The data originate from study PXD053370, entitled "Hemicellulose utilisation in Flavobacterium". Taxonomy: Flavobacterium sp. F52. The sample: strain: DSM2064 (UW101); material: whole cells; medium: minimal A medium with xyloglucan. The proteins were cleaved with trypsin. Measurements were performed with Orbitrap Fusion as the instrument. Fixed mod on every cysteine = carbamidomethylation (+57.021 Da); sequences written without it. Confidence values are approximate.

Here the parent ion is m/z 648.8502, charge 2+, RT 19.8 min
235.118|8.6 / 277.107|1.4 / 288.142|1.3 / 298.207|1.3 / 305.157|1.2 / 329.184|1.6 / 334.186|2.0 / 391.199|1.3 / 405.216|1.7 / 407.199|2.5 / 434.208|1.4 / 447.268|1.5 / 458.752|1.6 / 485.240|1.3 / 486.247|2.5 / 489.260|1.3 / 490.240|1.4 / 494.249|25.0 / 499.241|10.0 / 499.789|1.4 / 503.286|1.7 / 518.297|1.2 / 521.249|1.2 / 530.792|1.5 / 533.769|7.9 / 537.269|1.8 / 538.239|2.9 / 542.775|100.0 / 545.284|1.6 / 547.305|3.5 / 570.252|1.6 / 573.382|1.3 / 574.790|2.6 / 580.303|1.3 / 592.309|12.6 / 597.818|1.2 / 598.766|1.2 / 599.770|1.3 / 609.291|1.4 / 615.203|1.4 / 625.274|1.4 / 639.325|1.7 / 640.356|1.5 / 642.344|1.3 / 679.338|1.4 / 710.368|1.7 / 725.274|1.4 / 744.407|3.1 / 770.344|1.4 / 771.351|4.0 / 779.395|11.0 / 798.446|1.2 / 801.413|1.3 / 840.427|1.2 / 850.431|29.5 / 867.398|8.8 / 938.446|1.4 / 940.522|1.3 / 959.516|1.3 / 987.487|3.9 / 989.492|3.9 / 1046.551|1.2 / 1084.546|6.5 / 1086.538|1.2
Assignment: IVPHATMSIEAK [65%]; else LVPHATMSIEAK [30%]
Observed mass: 1295.686 Da
What each peak is (first sequence): 547.305 y(5), 779.395 y(7), 850.431 y(8), 987.487 y(9), 494.249 y(9)++, 1084.546 y(10), 542.775 y(10)++, 592.309 y(11)++, 447.268 b(4), 329.184 y(3)-H2O, 485.240 y(9)-H2O++, 533.769 y(10)-H2O++, 235.118 internal PH, 334.186 internal VPH, 407.199 internal PHAT, 538.239 internal PHATM, 625.274 internal PHATMS